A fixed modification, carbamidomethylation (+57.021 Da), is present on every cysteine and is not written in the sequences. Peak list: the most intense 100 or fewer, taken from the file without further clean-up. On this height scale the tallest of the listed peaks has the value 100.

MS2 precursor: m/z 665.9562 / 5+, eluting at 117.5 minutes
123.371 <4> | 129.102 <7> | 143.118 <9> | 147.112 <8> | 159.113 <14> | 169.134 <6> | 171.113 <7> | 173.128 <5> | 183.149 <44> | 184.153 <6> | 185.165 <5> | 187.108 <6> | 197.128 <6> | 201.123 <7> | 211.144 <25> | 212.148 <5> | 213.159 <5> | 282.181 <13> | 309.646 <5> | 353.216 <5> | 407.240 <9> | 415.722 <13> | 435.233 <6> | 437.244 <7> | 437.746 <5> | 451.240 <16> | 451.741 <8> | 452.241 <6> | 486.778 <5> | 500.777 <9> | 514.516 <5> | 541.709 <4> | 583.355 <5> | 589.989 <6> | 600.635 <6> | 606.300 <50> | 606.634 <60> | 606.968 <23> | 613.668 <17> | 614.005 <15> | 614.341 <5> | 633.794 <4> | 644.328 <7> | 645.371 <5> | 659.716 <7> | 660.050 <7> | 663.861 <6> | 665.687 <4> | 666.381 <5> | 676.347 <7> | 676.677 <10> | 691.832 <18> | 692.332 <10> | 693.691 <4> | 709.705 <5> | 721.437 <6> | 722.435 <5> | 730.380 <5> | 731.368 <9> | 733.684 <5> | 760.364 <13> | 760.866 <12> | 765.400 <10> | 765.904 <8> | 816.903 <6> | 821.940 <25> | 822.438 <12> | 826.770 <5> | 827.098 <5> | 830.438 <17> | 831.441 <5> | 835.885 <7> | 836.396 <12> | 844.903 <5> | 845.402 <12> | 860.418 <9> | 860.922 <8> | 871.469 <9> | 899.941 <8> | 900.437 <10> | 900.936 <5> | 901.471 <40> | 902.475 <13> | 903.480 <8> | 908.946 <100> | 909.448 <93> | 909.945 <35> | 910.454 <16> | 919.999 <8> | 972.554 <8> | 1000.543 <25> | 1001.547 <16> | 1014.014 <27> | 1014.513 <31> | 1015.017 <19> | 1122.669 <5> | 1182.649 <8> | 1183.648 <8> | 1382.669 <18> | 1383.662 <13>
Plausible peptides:
#1 MACRVLVAVLSVPLPSLHPEFDRFVETDK (strong, 90%)
Monoisotopic mass: 3324.7363 Da; Precursor mass error: +2.5 ppm; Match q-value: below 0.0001; Source protein: Eukaryotic translation initiation factor 3 subunit A (LOC113502878, A0A7E5WI27); Protein's organism: Trichoplusia ni; Order not shown by the fragments: M1-V5, L10-V12, P13-L14, P19-D28
Explained peaks: [(147.11, "y1"), (1382.67, "y11"), (691.83, "y11++"), (760.36, "y12++"), (816.90, "y13++"), (860.42, "y14++"), (908.95, "y15++"), (606.30, "y15+++"), (1014.01, "y17++"), (676.35, "y17+++"), (309.65, "b5++"), (731.37, "b6"), (830.44, "b7"), (415.72, "b7++"), (901.47, "b8"), (451.24, "b8++"), (1000.54, "b9"), (500.78, "b9++"), (972.55, "b18++"), (129.10, "y1-H2O"), (899.94, "y15-H2O++"), (900.44, "y15-NH3++"), (1182.65, "b11-H2O"), (143.12, "internal-VA-CO"), (159.11, "internal-SV-CO"), (169.13, "internal-VP-CO"), (171.11, "internal-VA"), (173.13, "internal-LS-CO"), (183.15, "internal-PL-CO"), (185.17, "internal-VL-CO"), (187.11, "internal-SV"), (197.13, "internal-VP"), (201.12, "internal-LS"), (211.14, "internal-PL"), (213.16, "internal-VL"), (435.23, "internal-PSLH"), (645.37, "internal-PLPSLH"), (184.15, "internal-PL-CO M+1"), (212.15, "internal-PL M+1"), (451.74, "b8++ M+1"), (452.24, "b8++ M+2"), (606.63, "y15+++ M+1"), (606.97, "y15+++ M+2"), (676.68, "y17+++ M+1"), (692.33, "y11++ M+1"), (760.87, "y12++ M+1"), (831.44, "b7 M+1"), (860.92, "y14++ M+1"), (900.94, "y15-NH3++ M+1"), (902.48, "b8 M+1"), (903.48, "b8 M+2"), (909.45, "y15++ M+1"), (909.95, "y15++ M+2"), (910.45, "y15++ M+3"), (1001.55, "b9 M+1"), (1014.51, "y17++ M+1"), (1015.02, "y17++ M+2"), (1183.65, "b11-H2O M+1"), (1383.66, "y11 M+1")]

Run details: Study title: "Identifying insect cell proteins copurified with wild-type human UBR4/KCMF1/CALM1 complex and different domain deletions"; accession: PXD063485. Sample source (organism): Trichoplusia ni. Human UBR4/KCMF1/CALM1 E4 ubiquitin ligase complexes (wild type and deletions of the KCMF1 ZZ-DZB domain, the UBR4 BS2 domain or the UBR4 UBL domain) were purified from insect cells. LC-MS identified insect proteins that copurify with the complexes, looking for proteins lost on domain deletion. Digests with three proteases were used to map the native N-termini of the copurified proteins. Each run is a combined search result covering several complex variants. Sample conditions: strain: High Five cells; material: purified recombinant human UBR4/KCMF1/CALM1 complex with copurified insect proteins; extract: HisTrap affinity and size-exclusion purification. Proteins were cut into peptides with trypsin. Precursors were fragmented using HCD; instrument: Orbitrap Exploris 480.